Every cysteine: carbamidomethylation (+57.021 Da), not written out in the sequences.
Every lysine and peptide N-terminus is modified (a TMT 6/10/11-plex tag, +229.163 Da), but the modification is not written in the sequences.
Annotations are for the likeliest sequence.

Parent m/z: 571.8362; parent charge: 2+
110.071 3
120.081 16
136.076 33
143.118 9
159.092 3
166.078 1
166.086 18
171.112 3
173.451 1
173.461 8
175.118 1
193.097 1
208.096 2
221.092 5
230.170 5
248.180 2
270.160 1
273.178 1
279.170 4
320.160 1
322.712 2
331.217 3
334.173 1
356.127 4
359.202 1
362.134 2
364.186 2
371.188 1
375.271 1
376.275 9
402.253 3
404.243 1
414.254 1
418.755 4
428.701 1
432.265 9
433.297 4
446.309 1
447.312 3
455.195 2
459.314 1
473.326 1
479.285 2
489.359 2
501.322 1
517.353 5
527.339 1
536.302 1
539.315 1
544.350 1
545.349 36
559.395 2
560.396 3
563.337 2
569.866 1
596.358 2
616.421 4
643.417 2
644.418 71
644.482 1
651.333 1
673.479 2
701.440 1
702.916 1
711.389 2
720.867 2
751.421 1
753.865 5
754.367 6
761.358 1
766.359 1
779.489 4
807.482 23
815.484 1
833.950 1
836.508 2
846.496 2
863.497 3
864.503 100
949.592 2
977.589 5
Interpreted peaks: 166.086 -> y1 | 279.170 -> y2 | 331.217 -> b1 | 432.265 -> b2 | 545.349 -> b3 | 644.418 -> b4 | 807.482 -> b5 | 864.503 -> b6 | 977.589 -> b7 | 414.254 -> b2-H2O | 527.339 -> b3-H2O | 846.496 -> b6-H2O | 517.353 -> a3 | 616.421 -> a4 | 779.489 -> a5 | 836.508 -> a6 | 949.592 -> a7 | 143.118 -> GI-CO internal | 171.112 -> GI internal | 193.097 -> YG-CO internal | 221.092 -> YG internal | 320.160 -> VYG internal | 334.173 -> YGI internal | 120.081 -> imm(F) | 136.076 -> imm(Y) | 230.170 -> cleaved tag
ID: TTLVYGIF
Estimated confidence: confident, 99%
PTMs: only the fixed ones
Formula: C53[13C]4H88N9[15N]O14
Mass error: -0.7 ppm
Share of listed intensity explained: 75%
Bonds covered: 7 of 7
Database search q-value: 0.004
Protein match: Semaphorin-3C (SEMA3C, Q99985)
Taxon: Homo sapiens
Precursor neutral mass: 1141.658 Da

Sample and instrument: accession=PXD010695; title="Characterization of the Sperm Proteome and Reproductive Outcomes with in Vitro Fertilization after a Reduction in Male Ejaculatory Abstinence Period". Organism of origin: Homo sapiens. Sample details: material: sperm from semen; clinical group: normal. Proteolysis was carried out with trypsin. MS/MS on Orbitrap Fusion, fragmentation by HCD.